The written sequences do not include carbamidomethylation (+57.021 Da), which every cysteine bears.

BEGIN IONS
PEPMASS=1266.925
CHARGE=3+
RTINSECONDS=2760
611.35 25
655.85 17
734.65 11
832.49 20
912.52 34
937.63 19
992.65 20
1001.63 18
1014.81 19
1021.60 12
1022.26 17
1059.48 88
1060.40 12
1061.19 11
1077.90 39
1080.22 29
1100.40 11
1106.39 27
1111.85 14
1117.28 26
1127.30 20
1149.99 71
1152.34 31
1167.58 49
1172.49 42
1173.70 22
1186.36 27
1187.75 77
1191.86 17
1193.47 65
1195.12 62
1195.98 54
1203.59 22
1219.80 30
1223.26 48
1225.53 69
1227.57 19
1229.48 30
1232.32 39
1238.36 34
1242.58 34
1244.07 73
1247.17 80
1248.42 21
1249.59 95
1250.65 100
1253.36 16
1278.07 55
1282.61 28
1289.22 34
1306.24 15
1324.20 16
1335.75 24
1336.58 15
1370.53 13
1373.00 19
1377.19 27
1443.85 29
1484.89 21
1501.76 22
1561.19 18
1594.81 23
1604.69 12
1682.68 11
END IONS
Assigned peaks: 611.35: y5, 912.52: y8 +DSV, 1059.48: y9 +F, 1172.49: y10 +I, 1335.75: y11 +Y, 1682.68: y14 +AEF, 1021.60: b9, 1370.53: b25++, 1501.76: b27++ +FD, 1594.81: b29++ +SV, 1060.40: y9 isotope, 1336.58: y11 isotope
Peptide: KAEN[Deamidated]YLISTGIADTAYFGAEAEFYIFDSVSFDSR
Confidence in the match: possible, 55%
Next best: something else (possible, 45%)
Measured neutral mass: 3797.753 Da

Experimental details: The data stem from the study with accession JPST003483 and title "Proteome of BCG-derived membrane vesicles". Biological source: Mycobacterium tuberculosis variant bovis BCG. Recorded for this sample: strain: BCG; material: membrane vesicles; extract: SDS-PAGE in-gel tryptic digest. Protein digestion was performed with trypsin. Recorded on LTQ Orbitrap Velos Pro. Fragment masses are of low resolution, good to about 0.5 m/z.